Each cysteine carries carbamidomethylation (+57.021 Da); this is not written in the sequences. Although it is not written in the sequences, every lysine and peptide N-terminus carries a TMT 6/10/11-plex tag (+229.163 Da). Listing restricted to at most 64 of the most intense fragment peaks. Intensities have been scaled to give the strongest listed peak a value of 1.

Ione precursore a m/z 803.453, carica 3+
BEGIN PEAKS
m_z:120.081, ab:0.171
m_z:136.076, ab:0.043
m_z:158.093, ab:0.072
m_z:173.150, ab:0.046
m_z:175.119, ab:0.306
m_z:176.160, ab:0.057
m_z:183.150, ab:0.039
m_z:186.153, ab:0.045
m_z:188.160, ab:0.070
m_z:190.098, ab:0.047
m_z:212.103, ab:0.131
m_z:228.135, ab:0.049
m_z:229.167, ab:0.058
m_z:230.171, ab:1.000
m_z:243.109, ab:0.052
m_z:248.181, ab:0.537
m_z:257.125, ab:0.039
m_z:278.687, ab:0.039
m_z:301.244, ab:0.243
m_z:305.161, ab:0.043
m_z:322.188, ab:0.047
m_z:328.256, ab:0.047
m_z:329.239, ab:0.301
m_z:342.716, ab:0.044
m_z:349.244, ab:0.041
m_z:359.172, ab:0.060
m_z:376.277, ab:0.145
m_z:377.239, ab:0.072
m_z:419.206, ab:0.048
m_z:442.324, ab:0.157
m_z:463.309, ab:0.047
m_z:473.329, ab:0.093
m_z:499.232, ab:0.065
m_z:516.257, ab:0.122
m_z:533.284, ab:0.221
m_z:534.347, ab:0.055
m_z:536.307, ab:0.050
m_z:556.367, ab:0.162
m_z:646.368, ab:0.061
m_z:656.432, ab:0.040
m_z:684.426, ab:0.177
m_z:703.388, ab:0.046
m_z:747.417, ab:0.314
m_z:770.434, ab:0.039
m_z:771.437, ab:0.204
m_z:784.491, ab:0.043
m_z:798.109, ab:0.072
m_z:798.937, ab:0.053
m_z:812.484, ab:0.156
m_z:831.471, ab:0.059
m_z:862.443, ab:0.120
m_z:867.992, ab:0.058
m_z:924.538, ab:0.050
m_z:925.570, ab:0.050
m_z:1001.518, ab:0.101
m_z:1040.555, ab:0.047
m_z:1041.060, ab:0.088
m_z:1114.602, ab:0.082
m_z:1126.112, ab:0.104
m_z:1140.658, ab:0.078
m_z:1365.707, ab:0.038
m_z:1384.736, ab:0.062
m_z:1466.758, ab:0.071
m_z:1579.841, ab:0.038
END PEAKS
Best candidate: VLNQQLTNHIRDTLPNFR (firm)
Elemental formula: C103[13C]4H175N32[15N]O30
Calculated monoisotopic mass: 2407.3287 Da
Bond coverage: 13 of 17
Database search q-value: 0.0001
Protein match: Dynamin-3 (Dnm3, Q8BZ98)
Location: 280-297
Observed mass: 2407.337 Da
Order not shown by the fragments: T7-N8, H9-R11, P15-N16
Assigned peaks: 230.171 (whole tag), 747.417 (y6), 175.119 (y1), 329.239 (b1), 301.244 (a1), 533.284 (y4), 684.426 (b4), 120.081 (Imm-F), 556.367 (b3), 442.324 (b2), 812.484 (b5), 212.103 (internal PN), 516.257 (y4-NH3), 862.443 (y7), 1001.518 (y8-NH3), 1041.060 (y17^2 isotope), 1114.602 (y9-NH3), 1140.658 (b8), 158.093 (y1-NH3), 1466.758 (y12-NH3), 646.368 (y5), 359.172 (internal PNF), 831.471 (b12^2), 798.937 (y13^2), 243.109 (internal NQ), 925.570 (b6), 228.135 (internal LN), 419.206 (y3-NH3), 1040.555 (y17^2), 322.188 (y2), 784.491 (a5), 305.161 (y2-NH3), 656.432 (a4), 257.125 (internal QQ), 1365.707 (y11-NH3), 1579.841 (y13-NH3)

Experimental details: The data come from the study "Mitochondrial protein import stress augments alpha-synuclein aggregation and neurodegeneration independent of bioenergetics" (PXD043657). Sample organism: Mus musculus. Experimental condition: material: spinal cord, Triton X-100 insoluble fraction; extract: 0.5% Triton X-100 insoluble fraction. Proteins were cut into peptides with trypsin. Instrument = Orbitrap Fusion Lumos.